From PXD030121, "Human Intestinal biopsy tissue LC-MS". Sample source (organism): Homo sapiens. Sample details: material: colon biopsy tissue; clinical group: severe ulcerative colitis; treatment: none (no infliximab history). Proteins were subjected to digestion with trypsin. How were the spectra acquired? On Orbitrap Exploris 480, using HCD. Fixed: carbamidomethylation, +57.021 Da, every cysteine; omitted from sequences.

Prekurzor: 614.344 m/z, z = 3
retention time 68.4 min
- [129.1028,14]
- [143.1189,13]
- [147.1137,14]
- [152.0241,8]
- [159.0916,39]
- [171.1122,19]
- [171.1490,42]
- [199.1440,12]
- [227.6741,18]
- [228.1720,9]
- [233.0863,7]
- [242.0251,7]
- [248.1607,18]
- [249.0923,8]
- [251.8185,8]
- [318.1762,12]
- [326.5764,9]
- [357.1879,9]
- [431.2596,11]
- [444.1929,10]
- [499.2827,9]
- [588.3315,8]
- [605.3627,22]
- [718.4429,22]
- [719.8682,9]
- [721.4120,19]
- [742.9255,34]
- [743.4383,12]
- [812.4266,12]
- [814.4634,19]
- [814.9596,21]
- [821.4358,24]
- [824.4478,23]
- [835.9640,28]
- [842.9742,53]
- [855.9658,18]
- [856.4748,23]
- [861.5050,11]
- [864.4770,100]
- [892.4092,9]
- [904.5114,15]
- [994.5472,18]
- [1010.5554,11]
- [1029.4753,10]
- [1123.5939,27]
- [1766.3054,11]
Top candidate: LGWVRPDLGELSK[Carbamyl]VTK
Confidence: fairly confident, 90%
PTMs: carbamylation on K13 | Calculated monoisotopic mass: 1840.0207 Da | Explained intensity: 55% | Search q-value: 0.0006
Annotated peaks:
- [129.1028,14] <y1-H2O>
- [143.1189,13] <a2>
- [147.1137,14] <y1>
- [152.0241,8] <unassigned>
- [159.0916,39] <Imm-W>
- [171.1122,19] <b2>
- [171.1490,42] <unassigned>
- [199.1440,12] <unassigned>
- [227.6741,18] <unassigned>
- [228.1720,9] <unassigned>
- [233.0863,7] <unassigned>
- [242.0251,7] <unassigned>
- [248.1607,18] <y2>
- [249.0923,8] <unassigned>
- [251.8185,8] <unassigned>
- [318.1762,12] <unassigned>
- [326.5764,9] <unassigned>
- [357.1879,9] <b3>
- [431.2596,11] <unassigned>
- [444.1929,10] <unassigned>
- [499.2827,9] <unassigned>
- [588.3315,8] <y5-NH3>
- [605.3627,22] <y5>
- [718.4429,22] <y6>
- [719.8682,9] <unassigned>
- [721.4120,19] <unassigned>
- [742.9255,34] <y13 2+>
- [743.4383,12] <unassigned>
- [812.4266,12] <unassigned>
- [814.4634,19] <unassigned>
- [814.9596,21] <unassigned>
- [821.4358,24] <unassigned>
- [824.4478,23] <b7>
- [835.9640,28] <y14 2+>
- [842.9742,53] <unassigned>
- [855.9658,18] <y15-NH3 2+>
- [856.4748,23] <y15-NH3 2+ M+1>
- [861.5050,11] <unassigned>
- [864.4770,100] <y15 2+>
- [892.4092,9] <unassigned>
- [904.5114,15] <y8>
- [994.5472,18] <b9>
- [1010.5554,11] <unassigned>
- [1029.4753,10] <unassigned>
- [1123.5939,27] <b10>
- [1766.3054,11] <unassigned>